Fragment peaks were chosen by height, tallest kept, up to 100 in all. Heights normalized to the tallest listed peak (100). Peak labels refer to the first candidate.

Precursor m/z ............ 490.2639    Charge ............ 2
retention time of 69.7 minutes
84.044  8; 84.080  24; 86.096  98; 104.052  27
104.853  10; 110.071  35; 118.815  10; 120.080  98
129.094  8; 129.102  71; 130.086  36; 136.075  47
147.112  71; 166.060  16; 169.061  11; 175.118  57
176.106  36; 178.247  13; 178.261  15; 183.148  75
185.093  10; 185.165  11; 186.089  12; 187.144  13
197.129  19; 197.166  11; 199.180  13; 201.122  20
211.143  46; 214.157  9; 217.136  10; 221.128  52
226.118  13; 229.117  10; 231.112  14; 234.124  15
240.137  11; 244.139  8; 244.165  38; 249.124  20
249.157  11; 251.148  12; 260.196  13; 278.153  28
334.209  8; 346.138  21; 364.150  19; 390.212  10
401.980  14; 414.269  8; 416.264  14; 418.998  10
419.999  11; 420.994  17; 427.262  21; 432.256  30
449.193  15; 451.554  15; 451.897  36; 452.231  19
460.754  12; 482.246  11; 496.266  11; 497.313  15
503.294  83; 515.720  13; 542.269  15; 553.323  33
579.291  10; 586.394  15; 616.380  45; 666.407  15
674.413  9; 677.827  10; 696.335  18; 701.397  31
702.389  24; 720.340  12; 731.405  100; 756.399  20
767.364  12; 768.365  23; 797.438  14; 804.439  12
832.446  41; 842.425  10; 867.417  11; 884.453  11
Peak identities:
y_1 +R 175.12
y_4 +GTV 432.26
y_5 +A 503.29
y_6 +I 616.38
y_7 +D 731.41
y_8 +T 832.45
b_2 +FT 249.12
b_3 +D 364.15
b_2-H2O 231.11
b_3-H2O 346.14
a_2 221.13
L/I immonium 86.10
F immonium 120.08
Rank 1: FTDIAGTVR
Assignment confidence: 0.99
Formula: C43H70N12O14 | Mass error: -0.2 ppm | Share of listed intensity explained: 32% | Backbone bonds with an ion: 6 of 8 | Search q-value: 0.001 | Observed mass: 978.513 Da | Order not fixed by the main ion series: G6-V8

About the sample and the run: Yeast (Saccharomyces cerevisiae) strains expressing HA-tagged Tom40 or a Tom40-18 variant were compared with a pdr5-deletion strain carrying the empty p426-ADH vector, four replicates each. The design likely probes proteins associated with the mitochondrial outer membrane translocase Tom40. Recorded for this sample: organism: Saccharomyces cerevisiae. The protease used was trypsin. The fragments were produced by HCD.